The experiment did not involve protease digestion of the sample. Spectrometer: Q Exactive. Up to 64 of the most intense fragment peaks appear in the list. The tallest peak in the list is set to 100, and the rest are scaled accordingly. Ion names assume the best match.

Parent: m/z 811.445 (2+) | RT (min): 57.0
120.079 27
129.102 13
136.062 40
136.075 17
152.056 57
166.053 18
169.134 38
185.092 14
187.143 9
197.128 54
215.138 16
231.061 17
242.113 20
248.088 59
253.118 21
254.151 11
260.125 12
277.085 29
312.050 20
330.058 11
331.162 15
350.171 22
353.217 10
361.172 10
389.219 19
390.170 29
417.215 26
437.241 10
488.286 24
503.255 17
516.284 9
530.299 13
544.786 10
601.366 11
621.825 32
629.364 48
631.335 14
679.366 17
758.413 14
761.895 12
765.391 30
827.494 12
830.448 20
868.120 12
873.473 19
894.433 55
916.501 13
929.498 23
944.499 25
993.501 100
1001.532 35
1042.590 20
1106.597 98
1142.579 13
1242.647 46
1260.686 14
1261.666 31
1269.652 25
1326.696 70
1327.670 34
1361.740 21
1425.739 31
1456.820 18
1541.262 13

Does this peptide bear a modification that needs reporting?
Yes, it is modified: oxidation on M15.

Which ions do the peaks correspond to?
  166.053 y1 +M[Oxidation]
  765.391 y7
  894.433 y8 +E
  993.501 y9 +V
  1106.597 y10 +L
  1269.652 y11 +Y
  1425.739 y13 +VG
  761.895 y14^2+ +P
  197.128 b2 +VP
  353.217 b4 +VG
  516.284 b5 +Y
  629.364 b6 +L
  944.499 b9 +VES
  1001.532 b10 +G
  679.366 b13^2+ +RLS
  1456.820 b14 +V
  929.498 y9-CH4SO
  1042.590 y10-CH4SO
  544.786 y10-H2O^2+
  1361.740 y13-CH4SO
  169.134 a2
  488.286 a5
  601.366 a6
  254.151 internal PVG
  417.215 internal PVGY
  530.299 internal PVGYL
  136.075 imm. Y

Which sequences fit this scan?
VPVGYLVESGRLSVM[Oxidation] 90%

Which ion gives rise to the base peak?
It is y9 at m/z 993.501: the last 9 residues (VESGRLSVM), charge 1+.

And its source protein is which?
Melanotransferrin (MELTF, P08582), residues 142 to 156.

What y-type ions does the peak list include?
y1, y7, y8, y9, y10, y11, y13 and y14.

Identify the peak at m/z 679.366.
Ion b13^2+ is the peak at m/z 679.366: the first 13 residues (VPVGYLVESGRLS), charge 2+.